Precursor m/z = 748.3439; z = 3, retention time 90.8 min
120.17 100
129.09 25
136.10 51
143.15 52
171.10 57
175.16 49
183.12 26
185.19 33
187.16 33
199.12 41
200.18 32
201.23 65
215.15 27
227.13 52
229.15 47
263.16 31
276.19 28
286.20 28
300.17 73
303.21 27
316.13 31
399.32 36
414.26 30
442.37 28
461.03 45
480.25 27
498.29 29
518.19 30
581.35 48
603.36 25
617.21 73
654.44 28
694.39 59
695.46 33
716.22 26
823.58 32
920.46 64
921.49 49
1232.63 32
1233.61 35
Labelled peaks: y(1) = 175.16 | y(4) = 480.25 | y(5) = 581.35 | y(6) = 694.39 | y(7) = 823.58 | y(8) = 920.46 | y(9)^2 = 518.19 | b(5) = 617.21 | b(6) = 716.22 | y(2)-17 = 229.15 | immonium F = 120.17 | y(6)+i = 695.46
Leading candidate: VC(+57.02)DELVAC(+57.02)FDNPELTFSAR - 98%
Molecular formula: C96H147N25O33S2 | Calculated mass: 2242.0035 Da | Mass error: +2.9 ppm | Bond coverage: 9 of 18 | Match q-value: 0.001

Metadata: The material is from Salmonella phage SPN3US. Experimental condition: material: cells; medium: M9CA medium with glucose. enzyme=trypsin. Source instrument: Orbitrap Fusion Lumos. Fragments were measured at unit resolution, so match them within 0.5 m/z.